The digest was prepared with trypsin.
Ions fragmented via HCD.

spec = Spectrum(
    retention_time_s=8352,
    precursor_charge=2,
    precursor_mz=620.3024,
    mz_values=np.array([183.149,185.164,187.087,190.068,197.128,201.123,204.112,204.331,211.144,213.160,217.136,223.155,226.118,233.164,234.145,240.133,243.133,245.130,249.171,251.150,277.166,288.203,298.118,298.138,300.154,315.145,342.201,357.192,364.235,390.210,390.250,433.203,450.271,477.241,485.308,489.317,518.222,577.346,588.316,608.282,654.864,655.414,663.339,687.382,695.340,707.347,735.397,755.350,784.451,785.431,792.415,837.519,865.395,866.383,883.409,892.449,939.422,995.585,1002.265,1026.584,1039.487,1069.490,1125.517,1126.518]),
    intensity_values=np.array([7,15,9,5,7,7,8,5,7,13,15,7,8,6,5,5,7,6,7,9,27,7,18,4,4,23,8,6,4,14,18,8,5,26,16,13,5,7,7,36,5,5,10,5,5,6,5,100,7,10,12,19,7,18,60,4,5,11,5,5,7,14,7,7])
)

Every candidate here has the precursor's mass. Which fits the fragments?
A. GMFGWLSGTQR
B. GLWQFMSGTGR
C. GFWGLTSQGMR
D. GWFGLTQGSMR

B, sequence GLWQFMSGTGR.

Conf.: 0.99
What each peak is: y4 = 390.210; y5 = 477.241; y6 = 608.282; y7 = 755.350; y8 = 883.409; y9 = 1069.490; b3 = 357.192; y8-H2O = 865.395; y8-NH3 = 866.383; y8-H2O 2+ = 433.203